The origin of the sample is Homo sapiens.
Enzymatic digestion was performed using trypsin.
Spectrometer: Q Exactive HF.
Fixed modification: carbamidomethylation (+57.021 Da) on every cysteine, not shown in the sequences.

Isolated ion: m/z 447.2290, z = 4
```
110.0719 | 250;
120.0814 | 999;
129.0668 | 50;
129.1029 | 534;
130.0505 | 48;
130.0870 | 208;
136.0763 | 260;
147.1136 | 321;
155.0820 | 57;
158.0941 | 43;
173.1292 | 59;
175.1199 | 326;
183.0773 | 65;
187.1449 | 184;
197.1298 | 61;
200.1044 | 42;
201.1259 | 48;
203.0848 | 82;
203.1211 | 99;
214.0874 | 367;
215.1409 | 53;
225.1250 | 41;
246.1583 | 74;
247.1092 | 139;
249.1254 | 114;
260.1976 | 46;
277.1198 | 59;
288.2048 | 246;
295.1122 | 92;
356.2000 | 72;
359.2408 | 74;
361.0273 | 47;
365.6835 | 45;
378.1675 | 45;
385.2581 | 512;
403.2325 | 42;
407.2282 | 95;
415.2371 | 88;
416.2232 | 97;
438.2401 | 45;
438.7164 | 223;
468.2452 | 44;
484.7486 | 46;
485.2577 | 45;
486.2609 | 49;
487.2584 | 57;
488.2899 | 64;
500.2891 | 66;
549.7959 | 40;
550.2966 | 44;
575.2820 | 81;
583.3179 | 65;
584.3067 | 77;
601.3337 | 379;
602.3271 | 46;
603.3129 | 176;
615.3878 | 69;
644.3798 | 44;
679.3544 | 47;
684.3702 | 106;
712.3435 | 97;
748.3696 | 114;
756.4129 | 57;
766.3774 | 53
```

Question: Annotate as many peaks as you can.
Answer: 175.1199: y1, 288.2048: y2, 403.2325: y3, 575.2820: y5, 712.3435: y6, 484.7486: y9²⁺, 277.1198: b2, 378.1675: b3, 158.0941: y1-NH3, 249.1254: a2, 110.0719: imm. H, 120.0814: imm. F

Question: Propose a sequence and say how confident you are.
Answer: FETLQAQAGKHGDDLR (0.99)

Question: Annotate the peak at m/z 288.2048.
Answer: Ion: y2. m/z: 288.2048. Corresponds to the last 2 residues (LR), charge 1+.